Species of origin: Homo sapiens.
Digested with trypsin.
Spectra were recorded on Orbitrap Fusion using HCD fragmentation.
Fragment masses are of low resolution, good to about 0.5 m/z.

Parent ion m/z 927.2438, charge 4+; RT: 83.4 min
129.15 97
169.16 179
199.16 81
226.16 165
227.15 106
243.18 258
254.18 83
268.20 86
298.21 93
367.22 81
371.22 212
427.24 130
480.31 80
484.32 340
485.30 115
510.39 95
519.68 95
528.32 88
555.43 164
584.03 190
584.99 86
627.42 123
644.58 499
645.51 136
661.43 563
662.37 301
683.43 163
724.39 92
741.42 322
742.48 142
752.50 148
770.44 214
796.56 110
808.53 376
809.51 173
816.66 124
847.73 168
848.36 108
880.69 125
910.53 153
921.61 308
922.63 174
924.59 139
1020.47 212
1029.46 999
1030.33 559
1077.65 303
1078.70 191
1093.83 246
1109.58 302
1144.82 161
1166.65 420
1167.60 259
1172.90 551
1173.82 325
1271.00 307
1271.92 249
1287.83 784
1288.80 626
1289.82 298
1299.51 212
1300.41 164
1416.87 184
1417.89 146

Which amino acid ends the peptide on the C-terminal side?
That is lysine (K).

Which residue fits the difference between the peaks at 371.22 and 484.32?
The spacing of 113.10 matches leucine or isoleucine (L/I), whose residue mass is 113.08.

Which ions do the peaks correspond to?
661.43 [y6], 808.53 [y7 +F], 921.61 [y8 +L], 1077.65 [y10 +GV], 1287.83 [y12 +PL], 644.58 [y12++], 1416.87 [y13 +E], 880.69 [y16++ +ETL], 1029.46 [y19++ +PTV], 1093.83 [y20++ +E], 1172.90 [y22++ +GT], 1271.00 [y24++ +PV], 847.73 [y24+++], 1299.51 [y25++ +G], 243.18 [b2 +NQ], 371.22 [b3 +Q], 484.32 [b4 +L], 741.42 [b6 +KE], 1109.58 [b10], 555.43 [b10++], 1166.65 [b11 +G], 584.03 [b11++], 924.59 [b18++], 129.15 [y1-H2O], 226.16 [b2-NH3], 724.39 [b6-NH3], 485.30 [b4 13C], 662.37 [y6 13C], 742.48 [b6 13C], 809.51 [y7 13C], 922.63 [y8 13C], 1078.70 [y10 13C], 1167.60 [b11 13C], 1288.80 [y12 13C], 1417.89 [y13 13C]

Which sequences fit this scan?
NQQLKEPEAAGPVGTEPTVETLEPLGVLFPSTTKK
Est. probability: 99%

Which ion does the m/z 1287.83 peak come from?
Ion: y12. m/z: 1287.83. Corresponds to the last 12 residues (PLGVLFPSTTKK), charge 1+.

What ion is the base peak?
mz=1029.46; ion=y19++; description=the last 19 residues (PTVETLEPLGVLFPSTTKK), charge 2+

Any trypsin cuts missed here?
2, namely after K5 and K34.

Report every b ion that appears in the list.
b2, b3, b4, b6, b10, b11 and b18.